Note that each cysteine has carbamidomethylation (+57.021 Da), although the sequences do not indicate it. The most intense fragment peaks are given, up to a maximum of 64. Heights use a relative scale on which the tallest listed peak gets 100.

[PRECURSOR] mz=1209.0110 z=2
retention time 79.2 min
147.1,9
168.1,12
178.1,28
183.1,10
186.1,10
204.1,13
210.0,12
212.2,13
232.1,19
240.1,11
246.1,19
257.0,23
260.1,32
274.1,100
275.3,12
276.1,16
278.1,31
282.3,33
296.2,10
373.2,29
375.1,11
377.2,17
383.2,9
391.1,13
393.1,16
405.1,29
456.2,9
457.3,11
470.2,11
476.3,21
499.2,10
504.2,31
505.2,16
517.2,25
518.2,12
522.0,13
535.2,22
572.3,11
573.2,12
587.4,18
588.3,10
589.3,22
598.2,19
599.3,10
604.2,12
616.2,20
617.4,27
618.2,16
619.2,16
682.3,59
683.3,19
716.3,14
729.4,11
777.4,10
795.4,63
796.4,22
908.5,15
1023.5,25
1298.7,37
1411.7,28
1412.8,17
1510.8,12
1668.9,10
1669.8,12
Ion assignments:
* 147.1 = y1
* 278.1 = y2
* 393.1 = y3
* 522.0 = y4
* 682.3 = y5
* 795.4 = y6
* 908.5 = y7
* 1023.5 = y8
* 1298.7 = y10
* 1411.7 = y11
* 1510.8 = y12
* 1668.9 = y14
* 274.1 = b2
* 373.2 = b3
* 260.1 = y2-H2O
* 504.2 = y4-H2O
* 777.4 = y6-H2O
* 246.1 = a2
* 683.3 = y5 isotope
* 796.4 = y6 isotope
* 1412.8 = y11 isotope
* 1669.8 = y14 isotope
Potential peptides:
  ICVCDTGTVLCDDIICEDMK - confident
Modified residues: only the fixed ones
Chemical formula: C96H161N25O37S5
Error: -0.6 ppm
Backbone bonds with an ion: 14 of 19
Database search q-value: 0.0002
Observed mass: 2416.007 Da

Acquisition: Peptides were produced with trypsin as the protease. The technique used to fragment the peptides was HCD. Fragment tolerance: 0.5 m/z.